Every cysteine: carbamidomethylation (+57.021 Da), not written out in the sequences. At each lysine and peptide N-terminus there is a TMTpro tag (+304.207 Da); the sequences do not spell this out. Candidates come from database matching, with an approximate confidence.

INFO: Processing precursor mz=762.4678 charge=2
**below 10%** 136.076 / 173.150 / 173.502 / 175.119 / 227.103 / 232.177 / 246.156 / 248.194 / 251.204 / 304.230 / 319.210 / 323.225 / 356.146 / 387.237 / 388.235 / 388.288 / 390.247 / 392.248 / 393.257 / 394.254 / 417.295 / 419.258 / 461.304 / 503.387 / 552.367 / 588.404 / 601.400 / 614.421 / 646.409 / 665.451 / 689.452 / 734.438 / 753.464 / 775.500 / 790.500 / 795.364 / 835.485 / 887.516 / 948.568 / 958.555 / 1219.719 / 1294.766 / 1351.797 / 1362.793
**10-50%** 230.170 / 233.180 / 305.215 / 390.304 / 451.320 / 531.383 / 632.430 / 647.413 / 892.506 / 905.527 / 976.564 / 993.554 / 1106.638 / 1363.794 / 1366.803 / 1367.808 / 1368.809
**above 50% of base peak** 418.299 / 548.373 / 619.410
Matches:
* ILTGTDAPK | almost certain, 99%
PTMs: only the fixed ones
Theoretical neutral mass: 1522.9216 Da
Mass error: -0.4 ppm
Intensity explained: 72%
Cleavages seen: 8 of 8
Protein match: SWI/SNF-related matrix-associated actin-dependent regulator of chromatin subfamily A member 4 (Smarca4, Q8K1P7)
Location: 627-635
Explained peaks: 305.22 = intact tag | 390.30 = a1 | 418.30 = b1 | 451.32 = y1 | 503.39 = a2 | 531.38 = b2 | 548.37 = y2 | 601.40 = y3-H2O | 614.42 = b3-H2O | 619.41 = y3 | 632.43 = b3 | 689.45 = b4 | 734.44 = y4 | 753.46 = p-H2O 2+ | 790.50 = b5 | 835.49 = y5 | 887.52 = b6-H2O | 892.51 = y6 | 905.53 = b6 | 948.57 = a7 | 958.56 = b7-H2O | 976.56 = b7 | 993.55 = y7 | 1106.64 = y8

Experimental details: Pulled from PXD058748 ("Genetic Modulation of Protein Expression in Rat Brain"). This sample is of Rattus norvegicus origin. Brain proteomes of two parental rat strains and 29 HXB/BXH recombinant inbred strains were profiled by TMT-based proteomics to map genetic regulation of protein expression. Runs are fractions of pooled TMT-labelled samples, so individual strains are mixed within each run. The sample: material: whole brain. The proteins underwent trypsin digestion. The instrument in this experiment was Orbitrap Fusion; ions were fragmented by HCD.